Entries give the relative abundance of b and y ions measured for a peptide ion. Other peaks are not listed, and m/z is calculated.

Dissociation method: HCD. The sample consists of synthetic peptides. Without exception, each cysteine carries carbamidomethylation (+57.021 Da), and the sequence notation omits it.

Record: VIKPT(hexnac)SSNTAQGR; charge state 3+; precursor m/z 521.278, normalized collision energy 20
• 213.160 — 29 b2
• 232.140 — 5 y2
• 341.255 — 33 b3
• 360.199 — 20 y3
• 431.236 — 28 y4
• 532.284 — 19 y5
• 646.327 — 12 y6
• 675.336 — 100 y11²⁺
• 731.878 — 19 y12²⁺
• 820.391 — 4 y8

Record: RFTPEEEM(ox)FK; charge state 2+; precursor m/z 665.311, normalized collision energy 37
• 147.113 — 51 y1
• 294.181 — 45 y2
• 304.177 — 6 b2
• 316.164 — 3 b5²⁺
• 380.685 — 5 b6²⁺
• 405.224 — 31 b3
• 441.217 — 10 y3
• 445.206 — 2 b7²⁺
• 570.259 — 4 y4
• 631.320 — 43 b5
• 699.302 — 2 y5
• 760.362 — 63 b6
• 889.405 — 100 b7
• 925.397 — 3 y7
• 1036.440 — 14 b8
• 1183.509 — 1 b9

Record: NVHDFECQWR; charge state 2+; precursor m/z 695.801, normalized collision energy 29
• 175.119 — 4 y1
• 214.119 — 3 b2
• 351.178 — 10 b3
• 361.198 — 2 y2
• 466.204 — 7 b4
• 489.257 — 2 y3
• 589.246 — 100 y8²⁺
• 613.273 — 3 b5
• 638.780 — 7 y9²⁺
• 649.287 — 8 y4
• 778.330 — 8 y5
• 925.398 — 22 y6
• 1040.425 — 42 y7
• 1177.484 — 21 y8

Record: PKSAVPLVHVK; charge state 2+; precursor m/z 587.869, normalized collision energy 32
• 147.113 — 19 y1
• 226.155 — 67 b2
• 246.181 — 12 y2
• 313.187 — 11 b3
• 383.240 — 39 y3
• 384.224 — 10 b4
• 465.282 — 23 b9²⁺
• 475.295 — 1 y9²⁺
• 482.309 — 11 y4
• 483.293 — 24 b5
• 514.816 — 5 b10²⁺
• 539.343 — 23 y10²⁺
• 595.393 — 3 y5
• 692.445 — 100 y6
• 791.514 — 16 y7
• 792.498 — 16 b8
• 862.551 — 17 y8
• 929.557 — 5 b9
• 949.583 — 99 y9
• 1028.625 — 2 b10
• 1077.678 — 8 y10

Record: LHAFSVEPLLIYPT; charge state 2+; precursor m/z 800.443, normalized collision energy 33
• 217.118 — 100 y2
• 251.150 — 6 b2
• 322.187 — 7 b3
• 380.182 — 22 y3
• 441.229 — 15 b8²⁺
• 469.256 — 5 b4
• 497.771 — 5 b9²⁺
• 554.313 — 6 b10²⁺
• 655.356 — 10 b6
• 784.399 — 32 b7
• 881.452 — 4 b8
• 994.536 — 27 b9
• 1107.620 — 27 b10
• 1220.704 — 15 b11
• 1383.767 — 9 b12

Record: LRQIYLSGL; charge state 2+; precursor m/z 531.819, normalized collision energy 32
• 132.102 — 78 y1
• 189.123 — 92 y2
• 256.171 — 2 b4²⁺
• 270.192 — 10 b2
• 276.155 — 44 y3
• 337.703 — 4 b5²⁺
• 389.239 — 6 y4
• 398.251 — 13 b3
• 437.761 — 3 b7²⁺
• 511.335 — 50 b4
• 552.303 — 2 y5
• 674.398 — 100 b5
• 787.482 — 94 b6
• 874.515 — 57 b7
• 931.536 — 50 b8
• 949.547 — 3 y8

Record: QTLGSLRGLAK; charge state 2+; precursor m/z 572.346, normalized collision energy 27
• 147.113 — 50 y1
• 218.150 — 38 y2
• 230.114 — 38 b2
• 457.793 — 25 y9²⁺
• 499.293 — 38 b10²⁺
• 508.317 — 25 y10²⁺
• 744.473 — 25 y7
• 801.494 — 88 y8
• 914.578 — 100 y9
• 997.579 — 25 b10
• 1015.626 — 12 y10

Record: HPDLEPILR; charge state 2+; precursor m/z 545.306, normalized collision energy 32
• 175.119 — 24 y1
• 235.119 — 75 b2
• 288.203 — 2 y2
• 350.146 — 3 b3
• 463.230 — 3 b4
• 476.777 — 98 y8²⁺
• 498.340 — 67 y4
• 592.273 — 6 b5
• 627.382 — 17 y5
• 740.466 — 54 y6
• 802.409 — 3 b7
• 855.493 — 59 y7
• 915.493 — 2 b8
• 952.546 — 100 y8

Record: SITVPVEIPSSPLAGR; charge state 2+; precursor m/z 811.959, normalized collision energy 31
• 201.123 — 12 b2
• 302.171 — 24 b3
• 303.178 — 2 y3
• 392.719 — 1 y8²⁺
• 401.239 — 2 b4
• 513.314 — 3 y5
• 611.843 — 8 y12²⁺
• 661.377 — 2 y13²⁺
• 687.378 — 2 y7
• 784.431 — 57 y8
• 897.515 — 14 y9
• 1026.558 — 14 y10
• 1125.626 — 5 y11
• 1222.679 — 100 y12
• 1422.795 — 2 y14

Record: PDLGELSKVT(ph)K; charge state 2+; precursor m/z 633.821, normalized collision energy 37
• 147.113 — 9 y1
• 213.087 — 100 b2
• 326.171 — 16 b3
• 383.193 — 6 b4
• 512.235 — 11 b5
• 555.290 — 2 y4
• 625.319 — 5 b6
• 642.322 — 3 y5
• 712.351 — 4 b7
• 755.406 — 4 y6
• 840.446 — 5 b8
• 939.515 — 5 b9
• 941.470 — 5 y8

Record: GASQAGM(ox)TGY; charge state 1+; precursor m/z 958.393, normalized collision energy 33
• 129.066 — 21 b2
• 182.081 — 29 y1
• 216.098 — 65 b3
• 239.103 — 10 y2
• 340.150 — 100 y3
• 344.156 — 41 b4
• 415.194 — 49 b5
• 472.215 — 32 b6
• 487.186 — 58 y4
• 544.207 — 37 y5
• 615.244 — 39 y6
• 619.250 — 27 b7
• 720.298 — 16 b8
• 743.303 — 14 y7
• 777.320 — 9 b9
• 830.335 — 15 y8

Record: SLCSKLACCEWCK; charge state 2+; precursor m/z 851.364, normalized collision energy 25
• 147.113 — 11 y1
• 307.143 — 41 y2
• 361.154 — 21 b3
• 493.223 — 29 y3
• 576.281 — 19 b5
• 671.291 — 17 y10²⁺
• 689.365 — 39 b6
• 751.306 — 100 y11²⁺
• 760.402 — 29 b7
• 782.296 — 16 y5
• 807.848 — 8 y12²⁺
• 920.433 — 10 b8
• 942.327 — 49 y6
• 1013.364 — 97 y7
• 1126.448 — 67 y8
• 1209.506 — 21 b10
• 1254.543 — 16 y9
• 1341.575 — 27 y10
• 1395.585 — 24 b11
• 1501.605 — 10 y11
• 1555.616 — 10 b12

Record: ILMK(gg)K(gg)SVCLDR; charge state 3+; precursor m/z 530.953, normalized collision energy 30
• 175.119 — 12 y1
• 227.175 — 27 b2
• 282.134 — 2 y4²⁺
• 290.146 — 6 y2
• 331.668 — 1 y5²⁺
• 375.184 — 1 y6²⁺
• 403.230 — 11 y3
• 496.253 — 8 y7²⁺
• 563.261 — 56 y4
• 617.322 — 46 y8²⁺
• 662.329 — 17 y5
• 682.842 — 100 y9²⁺
• 739.384 — 44 y10²⁺
• 749.361 — 40 y6
• 842.492 — 1 b5
• 991.499 — 23 y7
• 1233.637 — 2 y8